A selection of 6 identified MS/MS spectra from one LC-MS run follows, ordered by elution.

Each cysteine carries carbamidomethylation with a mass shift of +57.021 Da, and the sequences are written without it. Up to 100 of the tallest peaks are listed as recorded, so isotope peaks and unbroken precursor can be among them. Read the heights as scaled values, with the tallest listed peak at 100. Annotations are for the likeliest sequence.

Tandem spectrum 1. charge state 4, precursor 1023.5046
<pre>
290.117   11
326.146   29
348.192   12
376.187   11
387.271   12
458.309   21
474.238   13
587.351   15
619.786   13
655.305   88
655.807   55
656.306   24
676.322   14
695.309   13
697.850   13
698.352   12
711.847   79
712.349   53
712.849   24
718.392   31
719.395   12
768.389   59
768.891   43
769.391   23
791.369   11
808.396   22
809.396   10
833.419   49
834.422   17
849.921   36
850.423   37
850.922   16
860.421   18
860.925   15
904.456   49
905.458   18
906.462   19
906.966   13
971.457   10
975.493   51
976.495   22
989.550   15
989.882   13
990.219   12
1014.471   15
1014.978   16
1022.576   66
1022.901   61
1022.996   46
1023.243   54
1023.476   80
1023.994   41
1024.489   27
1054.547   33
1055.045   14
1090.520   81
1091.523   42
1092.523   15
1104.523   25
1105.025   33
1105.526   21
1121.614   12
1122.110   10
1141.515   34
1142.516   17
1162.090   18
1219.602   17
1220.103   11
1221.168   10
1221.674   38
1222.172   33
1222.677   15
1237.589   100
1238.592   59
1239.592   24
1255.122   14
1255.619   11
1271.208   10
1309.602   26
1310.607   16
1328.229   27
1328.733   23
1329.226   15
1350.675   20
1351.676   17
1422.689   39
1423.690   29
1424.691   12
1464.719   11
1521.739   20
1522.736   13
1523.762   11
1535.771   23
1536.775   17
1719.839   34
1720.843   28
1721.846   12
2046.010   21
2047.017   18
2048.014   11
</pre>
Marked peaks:
y(3) +IVR	387.271
y(4) +A	458.309
y(5) +E	587.351
y(6) +M	718.392
y(7) +D	833.419
y(8) +A	904.456
y(9) +A	975.493
y(10) +D	1090.520
y(11) +F	1237.589
y(12) +L	1350.675
y(13) +N	1464.719
y(14) +G	1521.739
y(16) +PT	1719.839
y(16)++	860.421
y(20)++	1104.523
b(3) +AAM(ox)	290.117
b(5) +LA	474.238
b(7) +AM	676.322
b(11)	1141.515
b(12)++ +P	619.786
b(13) +A	1309.602
b(13)++	655.305
b(14) +I	1422.689
b(14)++	711.847
b(15) +I	1535.771
b(15)++	768.389
b(16)++ +Y	849.921
b(17)++ +L	906.462
b(19) +AY	2046.010
y(19)-NH3++	1014.471
int PNN	326.146
int YLA	348.192
int LFD	376.187
b(13)++ M+1	655.807
b(13)++ M+2	656.306
b(14)++ M+1	712.349
b(14)++ M+2	712.849
y(6) M+1	719.395
b(15)++ M+1	768.891
b(15)++ M+2	769.391
y(7) M+1	834.422
b(16)++ M+1	850.423
b(16)++ M+2	850.922
y(16)++ M+1	860.925
y(8) M+1	905.458
b(17)++ M+1	906.966
y(9) M+1	976.495
y(19)-NH3++ M+1	1014.978
y(10) M+1	1091.523
y(10) M+2	1092.523
y(20)++ M+1	1105.025
y(20)++ M+2	1105.526
b(11) M+1	1142.516
y(11) M+1	1238.592
y(11) M+2	1239.592
b(13) M+1	1310.607
y(12) M+1	1351.676
b(14) M+1	1423.690
b(14) M+2	1424.691
y(14) M+1	1522.736
b(15) M+1	1536.775
y(16) M+1	1720.843
y(16) M+2	1721.846
b(19) M+1	2047.017
b(19) M+2	2048.014
What it could be:
1. AAM(ox)LAAMAEHQPAIIYLAYPNNPTGNLFDAADMEAIVR isolated at M+1 (0.99)
Theoretical neutral mass: 4088.9798 Da
Protein match: Histidinol-phosphate aminotransferase (hisC, Q0K688)
Residues: 146-183

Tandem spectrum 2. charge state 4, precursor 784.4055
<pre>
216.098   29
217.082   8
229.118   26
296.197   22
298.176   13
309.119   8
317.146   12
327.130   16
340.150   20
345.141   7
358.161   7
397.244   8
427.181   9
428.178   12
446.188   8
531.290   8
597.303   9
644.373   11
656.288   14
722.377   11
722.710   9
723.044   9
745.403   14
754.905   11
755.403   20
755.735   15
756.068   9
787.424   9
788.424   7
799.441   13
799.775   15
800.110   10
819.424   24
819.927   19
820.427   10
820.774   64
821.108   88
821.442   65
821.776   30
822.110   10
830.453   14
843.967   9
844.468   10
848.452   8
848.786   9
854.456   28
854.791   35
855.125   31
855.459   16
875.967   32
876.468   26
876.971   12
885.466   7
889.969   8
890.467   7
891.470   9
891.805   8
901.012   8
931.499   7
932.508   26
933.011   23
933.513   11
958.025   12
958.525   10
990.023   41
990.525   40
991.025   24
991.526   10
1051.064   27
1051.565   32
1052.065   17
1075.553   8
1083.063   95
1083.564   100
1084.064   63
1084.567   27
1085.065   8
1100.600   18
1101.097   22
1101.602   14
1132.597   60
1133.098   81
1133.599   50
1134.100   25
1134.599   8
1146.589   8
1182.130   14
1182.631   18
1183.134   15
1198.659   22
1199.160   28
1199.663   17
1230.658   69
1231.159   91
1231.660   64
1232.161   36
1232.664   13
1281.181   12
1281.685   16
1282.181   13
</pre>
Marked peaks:
y(6)	745.403
y(12)++	754.905
y(13)++ +E	819.424
y(14)++ +L	875.967
y(15)++ +I	932.508
y(16)++ +D	990.023
y(17)++ +W	1083.063
y(17)+++	722.377
y(18)++ +V	1132.597
y(18)+++	755.403
y(19)++ +V	1182.130
y(20)++ +P	1230.658
y(20)+++	820.774
y(21)++ +T	1281.181
y(21)+++	854.456
b(2) +EV	229.118
b(3) +E	358.161
y(13)-CH4SO++	787.424
y(14)-CH4SO++	843.967
y(16)-CH4SO++	958.025
y(17)-CH4SO++	1051.064
y(18)-CH4SO++	1100.600
y(20)-CH4SO++	1198.659
b(3)-H2O	340.150
b(4)-H2O	427.181
b(6)-H2O	656.288
int SQ	216.098
int ES	217.082
int PVV	296.197
int TPV	298.176
int SQT	317.146
int ESQ-H2O	327.130
int ESQ	345.141
int TPVV	397.244
int ESQT	446.188
int PVVWD	597.303
y(17)+++ M+1	722.710
y(17)+++ M+2	723.044
y(18)+++ M+1	755.735
y(18)+++ M+2	756.068
y(13)++ M+1	819.927
y(13)++ M+2	820.427
y(20)+++ M+1	821.108
y(20)+++ M+2	821.442
y(20)+++ M+3	821.776
y(14)-CH4SO++ M+1	844.468
y(21)+++ M+1	854.791
y(21)+++ M+2	855.125
y(21)+++ M+3	855.459
y(14)++ M+1	876.468
y(14)++ M+2	876.971
y(15)++ M+1	933.011
y(15)++ M+2	933.513
y(16)-CH4SO++ M+1	958.525
y(16)++ M+1	990.525
y(16)++ M+2	991.025
y(16)++ M+3	991.526
y(17)-CH4SO++ M+1	1051.565
y(17)-CH4SO++ M+2	1052.065
y(17)++ M+1	1083.564
y(17)++ M+2	1084.064
y(17)++ M+3	1084.567
y(18)-CH4SO++ M+1	1101.097
y(18)-CH4SO++ M+2	1101.602
y(18)++ M+1	1133.098
y(18)++ M+2	1133.599
y(18)++ M+3	1134.100
y(19)++ M+1	1182.631
y(19)++ M+2	1183.134
y(20)-CH4SO++ M+1	1199.160
y(20)-CH4SO++ M+2	1199.663
y(20)++ M+1	1231.159
y(20)++ M+2	1231.660
y(20)++ M+3	1232.161
y(21)++ M+1	1281.685
y(21)++ M+2	1282.181
What it could be:
1. EVESQTPVVWDILEEVIREHPVM(ox)LNR isolated at M+1 (0.99)
Theoretical neutral mass: 3132.5914 Da
Protein match: DNA-directed RNA polymerase subunit beta' (rpoC, Q0K607)
Residues: 401-426

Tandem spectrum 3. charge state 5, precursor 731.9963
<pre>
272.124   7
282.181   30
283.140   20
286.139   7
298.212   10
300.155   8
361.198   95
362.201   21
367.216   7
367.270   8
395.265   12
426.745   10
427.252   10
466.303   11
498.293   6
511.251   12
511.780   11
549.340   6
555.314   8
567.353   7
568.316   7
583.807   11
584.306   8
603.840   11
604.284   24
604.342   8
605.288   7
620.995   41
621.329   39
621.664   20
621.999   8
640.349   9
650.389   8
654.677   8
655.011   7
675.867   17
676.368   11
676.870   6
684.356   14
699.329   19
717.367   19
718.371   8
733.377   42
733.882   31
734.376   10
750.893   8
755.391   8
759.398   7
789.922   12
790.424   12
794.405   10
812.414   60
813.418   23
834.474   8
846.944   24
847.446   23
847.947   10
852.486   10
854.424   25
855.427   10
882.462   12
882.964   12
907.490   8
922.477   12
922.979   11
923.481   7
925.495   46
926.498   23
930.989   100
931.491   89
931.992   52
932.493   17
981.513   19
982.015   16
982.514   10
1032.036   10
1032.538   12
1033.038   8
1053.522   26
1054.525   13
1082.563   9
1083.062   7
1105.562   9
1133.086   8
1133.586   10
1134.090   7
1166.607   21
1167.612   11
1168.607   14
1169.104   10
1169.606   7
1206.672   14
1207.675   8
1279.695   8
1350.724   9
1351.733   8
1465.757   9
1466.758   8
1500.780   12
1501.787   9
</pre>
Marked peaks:
y(2) +WR	361.198
y(5) +GAD	604.284
y(6) +L	717.367
y(7) +H	854.424
y(9) +QA	1053.522
y(10) +L	1166.607
y(10)++	583.807
y(11) +L	1279.695
y(11)++	640.349
y(12) +A	1350.724
y(12)++	675.867
y(13) +D	1465.757
y(14)++ +L	789.922
y(15)++ +N	846.944
y(16)++ +A	882.462
y(17)++ +P	930.989
y(17)+++	620.995
y(18)++ +T	981.513
y(18)+++	654.677
y(19)++ +T	1032.036
y(20)++ +T	1082.563
y(21)++ +T	1133.086
y(22)++ +A	1168.607
b(3) +LIA	298.212
b(4) +E	427.252
b(5) +A	498.293
b(6) +G	555.314
b(7) +E	684.356
b(8) +A	755.391
b(9) +G	812.414
b(10) +L	925.495
b(13) +PLA	1206.672
y(17)-NH3++	922.477
b(9)-H2O	794.405
b(10)-H2O	907.490
int AEA	272.124
int PLA	282.181
int PAN	283.140
int TTP	300.155
int LPLA	395.265
int PLAIA	466.303
int PANLD	511.251
int PLAIAT	567.353
y(2) M+1	362.201
y(10)++ M+1	584.306
y(5) M+1	605.288
y(17)+++ M+1	621.329
y(17)+++ M+2	621.664
y(17)+++ M+3	621.999
y(18)+++ M+1	655.011
y(12)++ M+1	676.368
y(12)++ M+2	676.870
y(6) M+1	718.371
y(14)++ M+1	790.424
b(9) M+1	813.418
y(15)++ M+1	847.446
y(15)++ M+2	847.947
y(7) M+1	855.427
y(16)++ M+1	882.964
y(17)-NH3++ M+1	922.979
y(17)-NH3++ M+2	923.481
b(10) M+1	926.498
y(17)++ M+1	931.491
y(17)++ M+2	931.992
y(17)++ M+3	932.493
y(18)++ M+1	982.015
y(18)++ M+2	982.514
y(19)++ M+1	1032.538
y(19)++ M+2	1033.038
y(9) M+1	1054.525
y(20)++ M+1	1083.062
y(21)++ M+1	1133.586
y(21)++ M+2	1134.090
y(10) M+1	1167.612
y(22)++ M+1	1169.104
y(22)++ M+2	1169.606
b(13) M+1	1207.675
y(12) M+1	1351.733
y(13) M+1	1466.758
What it could be:
1. LIAEAGEAGLPLAIATTTTPANLDALLQAHLGADWR isolated at M+1 (0.99)
Theoretical neutral mass: 3653.9417 Da
Protein match: Protein CbbY, plasmid (cbbYP, Q04541)
Residues: 104-139

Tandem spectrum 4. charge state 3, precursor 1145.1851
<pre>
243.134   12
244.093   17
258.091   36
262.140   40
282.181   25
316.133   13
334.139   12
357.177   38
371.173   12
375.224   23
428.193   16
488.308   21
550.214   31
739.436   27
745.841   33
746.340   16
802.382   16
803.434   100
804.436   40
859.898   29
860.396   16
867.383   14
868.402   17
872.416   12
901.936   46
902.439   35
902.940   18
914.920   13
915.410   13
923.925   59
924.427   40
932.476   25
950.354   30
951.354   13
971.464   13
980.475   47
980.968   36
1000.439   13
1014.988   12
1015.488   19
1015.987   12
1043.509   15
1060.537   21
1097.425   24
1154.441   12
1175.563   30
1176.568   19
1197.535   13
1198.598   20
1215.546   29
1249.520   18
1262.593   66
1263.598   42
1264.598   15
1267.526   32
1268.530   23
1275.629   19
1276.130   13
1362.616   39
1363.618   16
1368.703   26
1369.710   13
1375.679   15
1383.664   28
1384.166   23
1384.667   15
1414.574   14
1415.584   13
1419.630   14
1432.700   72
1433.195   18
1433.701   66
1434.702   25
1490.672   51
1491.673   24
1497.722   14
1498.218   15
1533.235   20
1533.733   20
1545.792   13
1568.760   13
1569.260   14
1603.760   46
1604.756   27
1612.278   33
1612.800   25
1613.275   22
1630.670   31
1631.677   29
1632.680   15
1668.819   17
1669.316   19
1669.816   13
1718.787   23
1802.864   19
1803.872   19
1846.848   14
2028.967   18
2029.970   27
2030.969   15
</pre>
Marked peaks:
y(2) +DK	262.140
y(3) +I	375.224
y(4) +L	488.308
y(7) +PAM(ox)	803.434
y(8) +E	932.476
y(9) +Q	1060.537
y(10) +D	1175.563
y(11) +S	1262.593
y(12) +L	1375.679
y(13) +G	1432.700
y(14) +I	1545.792
y(16) +PC	1802.864
y(16)++	901.936
b(3) +FGE	334.139
b(5) +TD	550.214
b(9)	950.354
b(10) +F	1097.425
b(11) +G	1154.441
b(12) +L	1267.526
b(15) +FDT	1630.670
y(7)-CH4SO	739.436
y(9)-NH3	1043.509
y(11)-CH4SO	1198.598
y(13)-CH4SO	1368.703
y(27)-H2O++	1490.672
b(3)-H2O	316.133
b(12)-H2O	1249.520
int DQ	244.093
int PC	258.091
int PCI	371.173
int PCIG	428.193
y(7) M+1	804.436
y(16)++ M+1	902.439
y(16)++ M+2	902.940
b(9) M+1	951.354
y(10) M+1	1176.568
y(11) M+1	1263.598
y(11) M+2	1264.598
b(12) M+1	1268.530
y(13)-CH4SO M+1	1369.710
y(13) M+1	1433.701
y(13) M+2	1434.702
b(15) M+1	1631.677
b(15) M+2	1632.680
y(16) M+1	1803.872
What it could be:
1. FGETDPN(deam)GMFGLFDTPCIGLSDQEPAM(ox)LIDK isolated at M+1 (0.90)
Theoretical neutral mass: 3431.5247 Da
Protein match: NAD-reducing hydrogenase HoxS subunit alpha (hoxF, P22317)
Residues: 100-130

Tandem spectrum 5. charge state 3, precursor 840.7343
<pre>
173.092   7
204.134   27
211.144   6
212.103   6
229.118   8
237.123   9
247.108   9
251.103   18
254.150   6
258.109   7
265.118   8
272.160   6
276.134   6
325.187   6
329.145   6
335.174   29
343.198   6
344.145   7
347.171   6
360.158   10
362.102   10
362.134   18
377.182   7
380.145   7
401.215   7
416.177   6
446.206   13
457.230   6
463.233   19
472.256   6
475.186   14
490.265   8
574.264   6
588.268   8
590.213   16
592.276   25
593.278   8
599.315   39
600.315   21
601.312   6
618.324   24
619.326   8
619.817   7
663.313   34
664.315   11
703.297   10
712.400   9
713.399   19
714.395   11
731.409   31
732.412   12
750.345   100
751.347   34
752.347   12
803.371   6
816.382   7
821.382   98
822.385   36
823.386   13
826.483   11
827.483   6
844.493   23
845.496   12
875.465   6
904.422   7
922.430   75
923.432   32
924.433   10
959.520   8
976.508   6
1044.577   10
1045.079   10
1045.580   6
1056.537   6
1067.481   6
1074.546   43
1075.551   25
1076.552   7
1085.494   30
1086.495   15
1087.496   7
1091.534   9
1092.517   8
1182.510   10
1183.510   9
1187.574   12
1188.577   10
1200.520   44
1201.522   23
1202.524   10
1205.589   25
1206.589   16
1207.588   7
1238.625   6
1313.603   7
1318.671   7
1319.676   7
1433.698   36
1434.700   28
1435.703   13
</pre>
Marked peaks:
y(2) +GK	204.134
y(3) +M	335.174
y(4) +Q	463.233
y(5) +E	592.276
y(6) +A	663.313
y(7) +S	750.345
y(8) +A	821.382
y(9) +T	922.430
y(10) +Y	1085.494
y(11) +D	1200.520
y(12) +L	1313.603
b(3) +IGT	272.160
b(4) +A	343.198
b(5) +F	490.265
b(6) +Q	618.324
b(7) +L	731.409
b(8) +I	844.493
b(9) +D	959.520
b(10) +D	1074.546
b(11) +M	1205.589
b(12) +L	1318.671
b(13) +D	1433.698
y(4)-NH3	446.206
y(5)-H2O	574.264
y(8)-H2O	803.371
y(9)-H2O	904.422
y(10)-H2O	1067.481
y(11)-H2O	1182.510
b(3)-H2O	254.150
b(4)-H2O	325.187
b(5)-H2O	472.256
b(7)-H2O	713.399
b(8)-H2O	826.483
b(10)-H2O	1056.537
b(11)-H2O	1187.574
int TA	173.092
int ID	229.118
int YT-CO	237.123
int YT-H2O	247.108
int EQ	258.109
int YT	265.118
int FQ	276.134
int AEQ	329.145
int IDD	344.145
int AFQ	347.171
int DML	360.158
int DDM	362.102
int DYT-H2O	362.134
int GTAF	377.182
int DYT	380.145
int SAEQ	416.177
int LIDD	457.230
int IDDM	475.186
y(5) M+1	593.278
b(6) M+1	619.326
y(6) M+1	664.315
b(7) M+1	732.412
y(7) M+1	751.347
y(7) M+2	752.347
y(8) M+1	822.385
y(8) M+2	823.386
b(8)-H2O M+1	827.483
b(8) M+1	845.496
y(9) M+1	923.432
y(9) M+2	924.433
b(10) M+1	1075.551
b(10) M+2	1076.552
y(10) M+1	1086.495
y(10) M+2	1087.496
y(11)-H2O M+1	1183.510
b(11)-H2O M+1	1188.577
y(11) M+1	1201.522
y(11) M+2	1202.524
b(11) M+1	1206.589
b(11) M+2	1207.588
b(12) M+1	1319.676
b(13) M+1	1434.700
b(13) M+2	1435.703
What it could be:
1. IGTAFQLIDDMLDYTASAEQMGK isolated at M+2 (0.99)
Theoretical neutral mass: 2517.1767 Da

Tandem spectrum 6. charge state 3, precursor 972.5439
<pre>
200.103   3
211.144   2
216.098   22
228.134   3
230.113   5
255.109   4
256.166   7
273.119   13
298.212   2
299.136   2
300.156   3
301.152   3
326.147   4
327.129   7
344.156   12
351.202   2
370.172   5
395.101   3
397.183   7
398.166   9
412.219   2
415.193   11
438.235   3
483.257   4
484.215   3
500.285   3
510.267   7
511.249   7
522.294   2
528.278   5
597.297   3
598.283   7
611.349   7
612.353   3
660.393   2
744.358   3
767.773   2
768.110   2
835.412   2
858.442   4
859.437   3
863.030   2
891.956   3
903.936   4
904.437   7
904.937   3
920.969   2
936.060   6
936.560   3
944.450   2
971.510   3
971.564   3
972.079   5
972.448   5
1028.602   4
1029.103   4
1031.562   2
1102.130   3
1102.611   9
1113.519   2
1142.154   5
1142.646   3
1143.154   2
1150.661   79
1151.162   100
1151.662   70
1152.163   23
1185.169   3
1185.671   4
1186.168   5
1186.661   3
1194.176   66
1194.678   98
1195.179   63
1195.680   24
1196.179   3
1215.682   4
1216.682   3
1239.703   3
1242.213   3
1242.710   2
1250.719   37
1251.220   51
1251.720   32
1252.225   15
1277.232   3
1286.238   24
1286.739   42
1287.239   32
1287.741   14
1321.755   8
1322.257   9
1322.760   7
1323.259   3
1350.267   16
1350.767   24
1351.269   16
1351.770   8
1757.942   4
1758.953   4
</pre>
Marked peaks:
y(16)++	936.060
y(18)++ +NA	1028.602
y(19)++ +F	1102.130
y(20)++ +P	1150.661
y(21)++ +S	1194.176
y(22)++ +L	1250.719
y(23)++ +A	1286.238
y(24)++ +A	1321.755
y(25)++ +G	1350.267
b(2) +NT	216.098
b(3) +G	273.119
b(4) +A	344.156
b(5) +A	415.193
b(6) +L	528.278
y(11)-NH3	1239.703
y(20)-NH3++	1142.154
y(21)-H2O++	1185.169
y(22)-NH3++	1242.213
y(23)-H2O++	1277.232
b(3)-H2O	255.109
b(4)-H2O	326.147
b(4)-NH3	327.129
b(5)-H2O	397.183
b(5)-NH3	398.166
b(6)-H2O	510.267
b(6)-NH3	511.249
b(7)-H2O	597.297
b(7)-NH3	598.283
a(6)	500.285
int GAA	200.103
int TGA	230.113
int AAL	256.166
int LAL	298.212
int GIE	300.156
int TGAA	301.152
y(16)++ M+1	936.560
y(18)++ M+1	1029.103
y(20)-NH3++ M+1	1142.646
y(20)-NH3++ M+2	1143.154
y(20)++ M+1	1151.162
y(20)++ M+2	1151.662
y(20)++ M+3	1152.163
y(21)-H2O++ M+1	1185.671
y(21)-H2O++ M+2	1186.168
y(21)-H2O++ M+3	1186.661
y(21)++ M+1	1194.678
y(21)++ M+2	1195.179
y(21)++ M+3	1195.680
y(22)-NH3++ M+1	1242.710
y(22)++ M+1	1251.220
y(22)++ M+2	1251.720
y(22)++ M+3	1252.225
y(23)++ M+1	1286.739
y(23)++ M+2	1287.239
y(23)++ M+3	1287.741
y(24)++ M+1	1322.257
y(24)++ M+2	1322.760
y(24)++ M+3	1323.259
y(25)++ M+1	1350.767
y(25)++ M+2	1351.269
y(25)++ M+3	1351.770
What it could be:
1. NTGAALSPFNAFLILQGIETLALRLDR isolated at M+1 (0.90)
Theoretical neutral mass: 2913.6076 Da
Protein match: Aminotransferase class I/II-fold pyridoxal phosphate-dependent enzyme (metY2, Q0JZ13)
Residues: 267-293

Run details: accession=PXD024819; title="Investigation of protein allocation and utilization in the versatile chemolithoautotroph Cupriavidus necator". Sample species: Cupriavidus necator H16. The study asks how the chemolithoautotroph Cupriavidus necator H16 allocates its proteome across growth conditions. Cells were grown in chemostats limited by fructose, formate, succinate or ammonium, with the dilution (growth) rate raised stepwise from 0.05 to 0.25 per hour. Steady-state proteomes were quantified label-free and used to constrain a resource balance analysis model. The sample: strain: H16 (DSM 428); genome: GCA_000009285.2; material: whole cells; setting: chemostat steady state; medium: minimal medium, ammonium limitation (fructose carbon source); dilution rate: 0.25 per hour. Proteolysis: trypsin. MS/MS on Q Exactive HF, fragmentation by HCD.